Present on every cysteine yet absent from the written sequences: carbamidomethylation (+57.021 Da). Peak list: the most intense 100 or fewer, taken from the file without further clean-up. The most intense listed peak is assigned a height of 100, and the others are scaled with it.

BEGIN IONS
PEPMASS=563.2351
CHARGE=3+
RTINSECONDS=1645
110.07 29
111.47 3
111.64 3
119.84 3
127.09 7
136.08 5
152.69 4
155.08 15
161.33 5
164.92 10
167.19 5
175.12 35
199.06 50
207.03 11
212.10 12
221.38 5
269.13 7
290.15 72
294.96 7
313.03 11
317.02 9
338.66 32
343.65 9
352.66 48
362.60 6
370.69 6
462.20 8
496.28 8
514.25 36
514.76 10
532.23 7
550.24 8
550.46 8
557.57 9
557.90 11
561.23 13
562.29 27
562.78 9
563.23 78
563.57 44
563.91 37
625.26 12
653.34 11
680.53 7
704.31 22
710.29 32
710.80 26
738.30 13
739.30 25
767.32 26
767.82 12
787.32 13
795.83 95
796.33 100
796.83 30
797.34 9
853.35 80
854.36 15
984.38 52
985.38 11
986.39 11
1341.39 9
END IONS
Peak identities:
- 175.12: y1 +R
- 290.15: y2 +D
- 462.20: y4 +GD
- 625.26: y5 +Y
- 739.30: y6 +N
- 853.35: y8 +GG
- 984.38: y9 +M
- 561.23: y10 2+ +H
- 710.29: y14 2+
- 767.32: y16 2+ +GG
- 795.83: y17 2+ +G
- 155.08: b2 +PG
- 212.10: b3 +G
- 269.13: b4 +G
- 704.31: b9
- 352.66: b9 2+
- 532.23: b13 2+
- 787.32: y17-NH3 2+
- 343.65: b9-H2O 2+
- 127.09: a2
- 110.07: immonium H
- 136.08: immonium Y
- 710.80: y14 2+ 13C
- 767.82: y16 2+ 13C
- 796.33: y17 2+ 13C
- 796.83: y17 2+ 13C2
- 985.38: y9 13C
- 986.39: y9 13C2
Peptide call: PGGGPGGSHMGGNYGDDR 99%
Modified residues: none | Elemental formula: C67H98N24O26S | Calculated monoisotopic mass: 1686.6805 Da | Precursor error: +1.8 ppm | Bond coverage: 12 of 17 | Taxon: Homo sapiens | Precursor neutral mass: 1686.683 Da | Order not shown by the fragments: P5-S8, G15-D16

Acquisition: Species: Homo sapiens. The technique used to fragment the peptides was HCD.